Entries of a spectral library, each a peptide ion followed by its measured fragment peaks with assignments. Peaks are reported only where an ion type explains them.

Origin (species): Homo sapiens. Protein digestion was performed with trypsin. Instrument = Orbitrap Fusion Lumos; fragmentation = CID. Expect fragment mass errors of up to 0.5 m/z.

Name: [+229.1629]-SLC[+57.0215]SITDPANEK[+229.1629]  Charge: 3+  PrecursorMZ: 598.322
[310.23,5] y3 2+
[376.35,29] y1
[394.33,100] y5 2+
[395.78,32] b5 2+
[437.35,12] b6-H2O 2+
[446.33,19] b6 2+
[451.89,27] y6 2+
[494.82,13] b7-H2O 2+
[502.36,20] y7 2+
[503.90,7] b7 2+
[505.32,25] y2
[506.24,6] y2 iso1
[552.44,28] b8 2+
[578.96,9] b9-H2O 2+
[592.75,48] prec-H2O 3+
[619.43,20] y3
[677.50,6] b4
[690.54,7] y4
[709.46,41] b11 2+
[770.50,13] y5-NH3
[787.44,33] y5
[788.46,10] y5 iso1
[790.50,22] b5
[791.47,4] b5 iso1
[891.53,19] b6
[892.47,5] b6 iso1
[902.46,8] y6
[1003.55,6] y7
[1006.53,64] b7
[1007.51,15] b7 iso1
Match probability: 99%

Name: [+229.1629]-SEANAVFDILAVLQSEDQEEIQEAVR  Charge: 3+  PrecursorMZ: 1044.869
[474.38,20] y4
[602.40,46] y5
[645.55,31] b10 2+
[702.47,9] b5
[715.49,27] y6
[730.68,52] b12 2+
[786.89,12] b13 2+
[801.54,15] b6
[844.50,23] y7
[845.48,9] y7 iso1
[894.44,12] b15 2+
[948.65,8] b7
[973.51,14] y8
[1063.55,10] b8
[1101.59,10] y9
[1145.04,9] b19 2+
[1176.63,17] b9
[1177.64,10] b9 iso1
[1209.84,9] b20 2+
[1216.54,25] y10
[1217.54,20] y10 iso1
[1242.60,8] y22-H2O 2+
[1289.73,30] b10
[1290.72,16] b10 iso1
[1345.62,18] y11
[1346.60,8] y11 iso1
[1360.74,26] b11
[1361.74,16] b11 iso1
[1394.97,23] b23 2+
[1430.55,22] b24 2+
[1432.67,29] y12
[1433.65,17] y12 iso1
[1459.78,100] b12
[1460.78,67] b12 iso1
[1480.09,69] b25 2+
[1560.66,8] y13
[1572.87,27] b13
[1573.84,26] b13 iso1
[1700.93,14] b14
[1701.89,12] b14 iso1
Match probability: 99%

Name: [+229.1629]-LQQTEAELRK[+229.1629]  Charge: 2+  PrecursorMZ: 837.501
[343.21,21] b1
[376.26,32] y1
[471.39,20] b2
[599.42,21] b3
[645.53,100] y3
[649.90,21] b9 2+
[700.42,16] b4
[774.64,22] y4
[801.49,37] a5
[827.42,19] y5-H2O
[845.60,28] y5
[900.49,17] b6
[974.55,24] y6
[1029.55,92] b7
[1075.68,29] y7
[1203.68,23] y8
[1298.72,34] b9
[1331.71,56] y9
Match probability: 99%

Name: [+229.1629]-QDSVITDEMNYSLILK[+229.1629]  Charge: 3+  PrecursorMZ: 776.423
[376.32,32] y1
[377.26,4] y1 iso1
[489.40,40] y2
[490.36,10] y2 iso1
[559.37,2] b8 2+
[584.45,3] y3-H2O
[602.51,21] y3
[603.52,8] y3 iso1
[624.95,2] b9 2+
[659.46,5] b4
[660.33,2] b4 iso1
[681.92,3] b10 2+
[715.67,5] y4
[763.56,44] b11 2+
[802.64,9] y5
[803.59,3] y5 iso1
[807.02,10] b12 2+
[854.69,58] b13-H2O 2+
[863.72,13] b13 2+
[920.24,100] b14 2+
[976.80,62] b15 2+
Match probability: 99%

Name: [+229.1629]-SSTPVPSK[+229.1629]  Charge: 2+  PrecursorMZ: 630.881
[317.24,15] b1
[376.30,21] y1 or a2
[404.29,17] b2
[463.30,7] y2
[477.34,15] a3
[487.30,9] b3-H2O
[505.30,64] b3
[560.39,100] y3
[622.02,98] prec-H2O 2+
[659.52,6] y4
[701.47,70] b5
[702.57,5] b5 iso1
[756.52,99] y5
[757.54,5] y5 iso1
[857.56,19] y6
[885.43,5] b7
[944.56,13] y7
Match probability: 99%

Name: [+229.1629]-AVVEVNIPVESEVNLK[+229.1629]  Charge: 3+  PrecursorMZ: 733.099
[376.28,42] y1
[377.30,12] y1 iso1
[459.78,5] y6 2+
[477.99,24] b7 2+
[489.35,16] y2
[524.29,15] y7 2+
[603.48,35] y3
[604.36,12] y3 iso1
[622.54,44] y9 2+
[628.37,8] b4
[640.35,6] b10 2+
[679.33,9] y10 2+
[702.43,25] y4
[703.62,13] y4 iso1
[798.11,45] b13 2+
[841.56,17] b6
[842.57,9] b6 iso1
[911.75,100] b15 2+
[918.66,9] y6
[954.58,77] b7
[955.59,45] b7 iso1
[1047.55,5] y7
[1226.69,5] y9-NH3
[1243.75,11] y9
[1244.80,10] y9 iso1
Match probability: 99%